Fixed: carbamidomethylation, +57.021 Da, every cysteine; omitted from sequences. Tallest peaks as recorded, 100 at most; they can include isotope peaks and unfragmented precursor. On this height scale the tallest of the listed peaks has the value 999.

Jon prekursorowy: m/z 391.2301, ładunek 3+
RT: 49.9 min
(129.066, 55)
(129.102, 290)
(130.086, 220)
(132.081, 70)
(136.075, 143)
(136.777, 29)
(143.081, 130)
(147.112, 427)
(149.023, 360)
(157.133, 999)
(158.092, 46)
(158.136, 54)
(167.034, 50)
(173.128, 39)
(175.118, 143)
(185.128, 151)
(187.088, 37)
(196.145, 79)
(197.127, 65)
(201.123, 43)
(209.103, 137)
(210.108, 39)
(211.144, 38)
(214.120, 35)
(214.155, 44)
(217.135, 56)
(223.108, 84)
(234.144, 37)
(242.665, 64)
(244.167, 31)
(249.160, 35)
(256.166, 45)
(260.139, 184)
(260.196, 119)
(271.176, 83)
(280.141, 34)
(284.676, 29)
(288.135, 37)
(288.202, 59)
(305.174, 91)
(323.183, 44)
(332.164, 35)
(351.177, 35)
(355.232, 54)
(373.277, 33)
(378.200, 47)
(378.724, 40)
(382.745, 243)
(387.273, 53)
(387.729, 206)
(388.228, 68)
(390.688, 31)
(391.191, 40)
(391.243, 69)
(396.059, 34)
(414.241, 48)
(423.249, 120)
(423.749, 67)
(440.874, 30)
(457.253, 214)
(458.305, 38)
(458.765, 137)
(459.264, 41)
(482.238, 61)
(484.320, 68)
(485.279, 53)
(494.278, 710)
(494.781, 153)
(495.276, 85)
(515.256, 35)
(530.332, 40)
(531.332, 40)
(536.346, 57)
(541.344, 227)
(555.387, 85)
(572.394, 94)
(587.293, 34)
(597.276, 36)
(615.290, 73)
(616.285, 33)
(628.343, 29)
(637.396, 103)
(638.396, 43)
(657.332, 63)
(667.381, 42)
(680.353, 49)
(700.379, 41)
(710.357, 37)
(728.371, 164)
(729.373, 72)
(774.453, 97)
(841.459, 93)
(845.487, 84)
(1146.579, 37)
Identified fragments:
129.102 → y1-18
130.086 → y1-17
136.075 → imm Y
143.081 → int(AA)
147.112 → y1
157.133 → a2
158.136 → a2 M+1
185.128 → b2
209.103 → int(AH)
210.108 → int(AH) M+1
214.120 → int(AAA)
256.166 → b3
260.196 → y2
280.141 → int(AAH)
351.177 → int(AAAH)
373.277 → y3
378.200 → int(TYL)
378.724 → y6-18^2
387.729 → y6^2
388.228 → y6^2 M+1
414.241 → y7-18^2
423.249 → y7^2
423.749 → y7^2 M+1
458.765 → y8^2
459.264 → y8^2 M+1
485.279 → y9-18^2
494.278 → y9^2
494.781 → y9^2 M+1
536.346 → y4
637.396 → y5
638.396 → y5 M+1
774.453 → y6
845.487 → y7
Matches:
  AIAAAHTYLLK (0.99)
Modified residues: none; Formula: C55H90N14O14; Calculated mass: 1170.6761 Da; Precursor error: -6.5 ppm; Bonds covered: 9 of 10

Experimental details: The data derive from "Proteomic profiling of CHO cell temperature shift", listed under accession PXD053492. Sample from Cricetulus griseus. Conditions of this sample: strain: CHO-K1 (monoclonal antibody producing); material: cells; medium: SFM-II; treatment: 37 °C (no shift). The digesting enzyme was trypsin. Instrument: Orbitrap Eclipse, HCD.